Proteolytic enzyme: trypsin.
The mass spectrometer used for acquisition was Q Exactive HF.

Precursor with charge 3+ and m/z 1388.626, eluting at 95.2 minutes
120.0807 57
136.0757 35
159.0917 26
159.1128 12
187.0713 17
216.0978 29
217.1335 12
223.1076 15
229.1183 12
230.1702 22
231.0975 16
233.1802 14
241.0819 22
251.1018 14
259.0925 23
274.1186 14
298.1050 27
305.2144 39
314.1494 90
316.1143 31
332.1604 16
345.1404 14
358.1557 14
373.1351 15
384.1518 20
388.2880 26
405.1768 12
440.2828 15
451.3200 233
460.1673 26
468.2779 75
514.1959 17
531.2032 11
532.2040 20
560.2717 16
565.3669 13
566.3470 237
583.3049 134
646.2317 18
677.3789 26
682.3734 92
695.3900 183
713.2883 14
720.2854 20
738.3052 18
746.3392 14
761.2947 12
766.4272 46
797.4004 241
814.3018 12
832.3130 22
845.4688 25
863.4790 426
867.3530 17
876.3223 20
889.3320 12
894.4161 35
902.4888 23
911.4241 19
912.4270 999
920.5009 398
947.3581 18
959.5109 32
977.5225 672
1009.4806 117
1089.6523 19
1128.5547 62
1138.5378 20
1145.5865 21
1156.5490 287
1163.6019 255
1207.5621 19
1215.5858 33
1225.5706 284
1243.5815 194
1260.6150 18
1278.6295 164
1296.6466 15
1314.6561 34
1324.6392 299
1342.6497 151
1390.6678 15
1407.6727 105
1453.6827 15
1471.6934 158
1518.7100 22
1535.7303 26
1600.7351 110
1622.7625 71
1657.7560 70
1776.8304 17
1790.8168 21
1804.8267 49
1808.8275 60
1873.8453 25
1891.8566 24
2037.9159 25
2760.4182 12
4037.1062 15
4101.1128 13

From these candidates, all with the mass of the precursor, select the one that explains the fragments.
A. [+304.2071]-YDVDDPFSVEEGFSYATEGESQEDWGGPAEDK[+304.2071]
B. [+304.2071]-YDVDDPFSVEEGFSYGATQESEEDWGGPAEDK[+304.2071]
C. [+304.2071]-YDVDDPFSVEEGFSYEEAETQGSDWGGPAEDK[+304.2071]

Candidate A.

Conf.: firm, 99%
Fragment annotation: 451.3200 y1, 566.3470 y2, 695.3900 y3, 766.4272 y4, 863.4790 y5, 920.5009 y6, 977.5225 y7, 1163.6019 y8, 1278.6295 y9, 1407.6727 y10, 1535.7303 y11, 1622.7625 y12, 1808.8275 y14, 468.2779 b1, 583.3049 b2, 682.3734 b3, 797.4004 b4, 912.4270 b5, 1009.4806 b6, 1156.5490 b7, 1243.5815 b8, 1342.6497 b9, 1471.6934 b10, 1600.7351 b11, 1657.7560 b12, 1804.8267 b13, 1891.8566 b14, 677.3789 y3-H2O, 845.4688 y5-H2O, 902.4888 y6-H2O, 959.5109 y7-H2O, 1145.5865 y8-H2O, 1260.6150 y9-H2O, 1518.7100 y11-NH3, 1790.8168 y14-H2O, 894.4161 b5-H2O, 1138.5378 b7-H2O, 1225.5706 b8-H2O, 1324.6392 b9-H2O, 1453.6827 b10-H2O, 1873.8453 b14-H2O, 440.2828 a1, 1128.5547 a7, 1215.5858 a8, 1314.6561 a9, 1776.8304 a13, 187.0713 internal-EG, 216.0978 internal-SQ, 223.1076 internal-SY-CO, 229.1183 internal-VE, 231.0975 internal-TE, 241.0819 internal-EE-H2O, 251.1018 internal-SY, 259.0925 internal-EE, 298.1050 internal-EEG-H2O, 314.1494 internal-PFS-H2O, 316.1143 internal-EEG, 332.1604 internal-PFS, 345.1404 internal-ESQ, 373.1351 internal-QED, 460.1673 internal-SQED, 560.2717 internal-PFSVE, 120.0807 imm. F, 136.0757 imm. Y, 159.0917 imm. W, 305.2144 intact tag